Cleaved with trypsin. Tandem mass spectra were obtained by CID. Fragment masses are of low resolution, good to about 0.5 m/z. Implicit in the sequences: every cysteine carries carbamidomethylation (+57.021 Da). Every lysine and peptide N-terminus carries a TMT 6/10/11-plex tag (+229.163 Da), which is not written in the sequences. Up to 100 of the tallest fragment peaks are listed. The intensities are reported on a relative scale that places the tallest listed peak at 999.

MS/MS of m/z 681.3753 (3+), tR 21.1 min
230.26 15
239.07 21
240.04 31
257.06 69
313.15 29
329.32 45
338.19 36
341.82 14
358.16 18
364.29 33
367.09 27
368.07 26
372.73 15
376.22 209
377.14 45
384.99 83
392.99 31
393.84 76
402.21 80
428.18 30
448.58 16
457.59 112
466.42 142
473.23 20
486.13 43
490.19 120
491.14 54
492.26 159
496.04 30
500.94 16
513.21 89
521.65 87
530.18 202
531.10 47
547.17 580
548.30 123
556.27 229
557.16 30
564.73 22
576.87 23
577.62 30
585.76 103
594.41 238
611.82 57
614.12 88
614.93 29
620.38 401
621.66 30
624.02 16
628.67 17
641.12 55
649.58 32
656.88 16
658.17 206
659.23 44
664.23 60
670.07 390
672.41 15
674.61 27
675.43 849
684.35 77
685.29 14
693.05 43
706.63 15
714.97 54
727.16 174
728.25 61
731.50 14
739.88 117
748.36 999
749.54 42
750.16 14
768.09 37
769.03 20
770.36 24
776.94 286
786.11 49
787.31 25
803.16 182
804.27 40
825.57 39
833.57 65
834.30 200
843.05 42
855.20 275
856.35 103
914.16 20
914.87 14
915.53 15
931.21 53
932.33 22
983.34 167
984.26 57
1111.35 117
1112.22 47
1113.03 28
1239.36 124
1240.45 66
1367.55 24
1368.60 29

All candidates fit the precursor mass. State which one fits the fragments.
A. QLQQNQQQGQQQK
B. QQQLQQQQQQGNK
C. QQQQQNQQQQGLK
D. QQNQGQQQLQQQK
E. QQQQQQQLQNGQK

B (QQQLQQQQQQGNK).

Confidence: firm, 99%
Ion assignments: 748.36 [b10²⁺]; 547.17 [y3]; 620.38 [b8²⁺]; 776.94 [b11²⁺]; 855.20 [b5]; 594.41 [y8²⁺]; 556.27 [b7²⁺]; 376.22 [y1]; 658.17 [y9²⁺ or y4-NH3]; 530.18 [y7²⁺ or y3-NH3]; 834.30 [b12²⁺ or y12-NH3²⁺]; 803.16 [y5]; 727.16 [b4]; 983.34 [b6]; 492.26 [b6²⁺]; 466.42 [y6²⁺]; 1239.36 [b8]; 548.30 [y3 13C]; 490.19 [y2]; 1111.35 [b7]; 856.35 [b5 13C]; 614.12 [b3]; 402.21 [y5²⁺]; 684.35 [b9²⁺]; 1240.45 [b8 13C]; 728.25 [b4 13C]; 984.26 [b6 13C]; 491.14 [y2 13C]; 714.97 [y10²⁺]; 931.21 [y6]; 1112.22 [b7 13C]; 377.14 [y1 13C]; 486.13 [b2]; 804.27 [y5 13C]; 614.93 [b3 13C]; 1367.55 [b9]; 932.33 [y6 13C]